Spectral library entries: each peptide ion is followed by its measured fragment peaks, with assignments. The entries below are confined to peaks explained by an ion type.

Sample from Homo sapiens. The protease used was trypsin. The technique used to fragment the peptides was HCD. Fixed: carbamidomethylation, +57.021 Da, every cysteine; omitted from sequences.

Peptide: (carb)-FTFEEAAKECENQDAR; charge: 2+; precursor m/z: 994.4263
158.092 6 y_1-NH3
163.087 14 a_1
175.119 21 y_1
191.081 24 b_1
221.128 18 internal TF-CO
231.114 14 internal TF-H2O
246.156 100 y_2
249.123 27 internal TF
259.092 12 internal EE
274.119 36 b_2-H2O
277.118 26 internal FE
292.129 32 b_2
330.129 8 internal EEA
361.184 7 y_3
378.163 19 internal TFE
406.161 13 internal FEE
421.187 25 b_3-H2O
439.199 16 b_3
507.210 12 internal TFEE
568.241 15 b_4
575.254 7 y_9^2
603.283 21 y_5
610.775 6 y_10^2
646.288 8 y_11^2
697.283 9 b_5
710.807 7 y_12^2
732.326 9 y_6
775.332 5 y_13^2
848.868 9 y_14^2
892.357 42 y_7
899.384 8 y_15^2
985.919 6 precursor-NH3^2
1003.391 10 y_8-H2O
1004.379 7 y_8-NH3
1021.400 56 y_8
1149.495 48 y_9
1220.531 53 y_10
1274.547 5 y_11-NH3
1291.571 39 y_11
1402.606 6 y_12-H2O
1403.604 6 y_12-H2O 13C
1420.612 27 y_12
1531.642 6 y_13-H2O
1549.653 20 y_13
1696.719 6 y_14
1697.717 8 y_14 13C
Match confidence: high, 99%